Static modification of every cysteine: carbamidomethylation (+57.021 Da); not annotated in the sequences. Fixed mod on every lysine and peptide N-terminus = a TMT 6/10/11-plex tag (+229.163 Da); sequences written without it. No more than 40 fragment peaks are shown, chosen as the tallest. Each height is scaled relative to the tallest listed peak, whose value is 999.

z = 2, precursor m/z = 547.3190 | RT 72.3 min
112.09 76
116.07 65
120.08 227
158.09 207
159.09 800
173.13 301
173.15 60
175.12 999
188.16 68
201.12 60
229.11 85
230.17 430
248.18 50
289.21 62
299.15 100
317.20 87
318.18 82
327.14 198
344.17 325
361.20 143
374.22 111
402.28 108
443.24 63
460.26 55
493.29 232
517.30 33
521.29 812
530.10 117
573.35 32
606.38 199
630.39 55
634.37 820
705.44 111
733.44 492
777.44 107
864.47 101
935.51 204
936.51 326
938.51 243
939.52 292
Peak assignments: 175.12 = y1; 634.37 = b4; 521.29 = b3; 159.09 = imm. W; 733.44 = b5; 230.17 = whole tag; 344.17 = y2-NH3; 493.29 = a3; 120.08 = imm. F; 158.09 = y1-NH3; 606.38 = a4; 361.20 = y2; 374.22 = b2; 705.44 = a5; 777.44 = y6; 317.20 = b1; 318.18 = int(GFL); 112.09 = imm. R-NH3; 443.24 = y3-NH3; 289.21 = a1; 460.26 = y3; 573.35 = y4
Candidates, best first:
1) SGFLVWR (prob. 99%)
PTMs: only the fixed ones; Chemical formula: C50[13C]4H81N12[15N]O11; Error: -4.4 ppm; Share of listed intensity explained: 72%; Backbone bonds with an ion: 6 of 6; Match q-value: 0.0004; Protein: E3 ubiquitin-protein ligase UHRF1 (Uhrf1, Q8VDF2); Location: 575-581; Organism: Mus musculus; Residues the ladder does not order: none

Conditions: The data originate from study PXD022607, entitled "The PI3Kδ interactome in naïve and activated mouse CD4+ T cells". Origin (species): Mus musculus. Streptavidin pull-down of p110δ-AviTag or control from lysates; in-gel trypsin digestion; TMT10plex labelling; high-pH reversed-phase fractionation; nLC-MS/MS on Q Exactive Plus with HCD. Recorded for this sample: material: CD4+ T cell blasts; extract: streptavidin affinity purification; mixed: p110δ-AviTag vs control pull-down, unstimulated vs TCR-stimulated. Protease for the digest: trypsin. The spectra come from Q Exactive Plus, and fragmentation was by HCD.